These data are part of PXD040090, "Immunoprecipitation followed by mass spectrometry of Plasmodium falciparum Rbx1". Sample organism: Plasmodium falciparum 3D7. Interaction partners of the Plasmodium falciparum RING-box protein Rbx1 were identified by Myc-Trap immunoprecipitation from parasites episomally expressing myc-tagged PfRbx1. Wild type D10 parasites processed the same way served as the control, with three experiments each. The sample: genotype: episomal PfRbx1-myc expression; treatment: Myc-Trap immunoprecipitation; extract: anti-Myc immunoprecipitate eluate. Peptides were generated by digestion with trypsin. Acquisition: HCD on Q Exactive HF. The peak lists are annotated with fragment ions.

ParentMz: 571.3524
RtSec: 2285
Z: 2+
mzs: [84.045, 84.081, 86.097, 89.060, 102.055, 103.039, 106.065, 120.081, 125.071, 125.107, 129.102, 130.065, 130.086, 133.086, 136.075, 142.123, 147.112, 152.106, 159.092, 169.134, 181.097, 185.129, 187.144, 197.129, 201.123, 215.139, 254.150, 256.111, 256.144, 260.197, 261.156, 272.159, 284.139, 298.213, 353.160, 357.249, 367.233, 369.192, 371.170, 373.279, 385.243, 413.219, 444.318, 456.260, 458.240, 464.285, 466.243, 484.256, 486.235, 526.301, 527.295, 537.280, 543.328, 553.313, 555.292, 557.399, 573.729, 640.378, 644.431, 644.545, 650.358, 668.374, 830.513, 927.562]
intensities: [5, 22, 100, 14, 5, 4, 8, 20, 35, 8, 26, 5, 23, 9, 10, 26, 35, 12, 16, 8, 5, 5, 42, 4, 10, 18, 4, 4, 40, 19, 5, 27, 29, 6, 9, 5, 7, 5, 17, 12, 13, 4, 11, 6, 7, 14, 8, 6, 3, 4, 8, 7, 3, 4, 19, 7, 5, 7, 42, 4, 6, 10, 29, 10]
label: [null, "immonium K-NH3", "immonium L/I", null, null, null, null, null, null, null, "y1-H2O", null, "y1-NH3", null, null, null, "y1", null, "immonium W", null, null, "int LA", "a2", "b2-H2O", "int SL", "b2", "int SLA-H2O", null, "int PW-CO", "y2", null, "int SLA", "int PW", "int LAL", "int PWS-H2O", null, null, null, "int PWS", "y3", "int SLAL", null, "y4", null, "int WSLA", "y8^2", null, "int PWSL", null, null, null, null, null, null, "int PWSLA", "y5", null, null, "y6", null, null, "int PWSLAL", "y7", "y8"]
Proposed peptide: LTPWSLALLK (99%)
Molecular formula: C56H92N12O13
Calculated monoisotopic mass: 1140.6907 Da
Intensity explained: 70%
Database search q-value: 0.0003
Species: Plasmodium falciparum
Precursor neutral mass: 1140.690 Da